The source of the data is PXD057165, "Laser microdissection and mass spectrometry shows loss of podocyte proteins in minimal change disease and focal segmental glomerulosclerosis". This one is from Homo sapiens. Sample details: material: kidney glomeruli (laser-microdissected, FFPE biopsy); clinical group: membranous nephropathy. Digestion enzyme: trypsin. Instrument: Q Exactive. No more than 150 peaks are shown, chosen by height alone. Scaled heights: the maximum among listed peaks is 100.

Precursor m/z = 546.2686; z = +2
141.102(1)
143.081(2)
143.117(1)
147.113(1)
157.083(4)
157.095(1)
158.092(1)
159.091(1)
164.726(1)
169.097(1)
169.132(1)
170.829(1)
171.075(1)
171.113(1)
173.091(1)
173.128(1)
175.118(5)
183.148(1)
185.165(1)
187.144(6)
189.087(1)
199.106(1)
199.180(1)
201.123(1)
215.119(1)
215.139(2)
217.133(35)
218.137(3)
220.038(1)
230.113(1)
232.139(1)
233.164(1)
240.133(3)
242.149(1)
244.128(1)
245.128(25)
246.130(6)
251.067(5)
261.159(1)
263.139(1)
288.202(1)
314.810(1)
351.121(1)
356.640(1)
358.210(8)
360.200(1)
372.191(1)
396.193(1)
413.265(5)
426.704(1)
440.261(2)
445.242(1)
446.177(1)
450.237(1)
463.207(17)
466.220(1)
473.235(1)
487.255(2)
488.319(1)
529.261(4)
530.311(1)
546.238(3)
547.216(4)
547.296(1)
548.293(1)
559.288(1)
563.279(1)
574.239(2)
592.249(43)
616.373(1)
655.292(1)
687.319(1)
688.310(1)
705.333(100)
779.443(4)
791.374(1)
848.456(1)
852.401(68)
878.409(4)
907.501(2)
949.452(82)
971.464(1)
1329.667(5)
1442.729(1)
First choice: AAPFLECQGR
P(correct): 0.99
Mass error: -0.3 ppm
Explained intensity: 84%
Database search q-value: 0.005
From protein: Collagen alpha-4(IV) chain (COL4A4, P53420)
Organism: Homo sapiens
Identified fragments: 141.102: int AP-CO, 143.081: b2, 158.092: y1-NH3, 169.097: int AP, 175.118: y1, 217.133: int PF-CO, 218.137: int PF-CO 13C, 232.139: y2, 233.164: int FL-CO, 240.133: b3, 245.128: int PF, 246.130: int PF 13C, 261.159: int FL, 358.210: int PFL, 360.200: y3, 426.704: y7(2+), 446.177: y4-NH3, 463.207: y4, 466.220: y8-H2O(2+), 487.255: int PFLE, 574.239: y5-H2O, 592.249: y5, 687.319: y6-H2O, 688.310: y6-NH3, 705.333: y6, 852.401: y7, 949.452: y8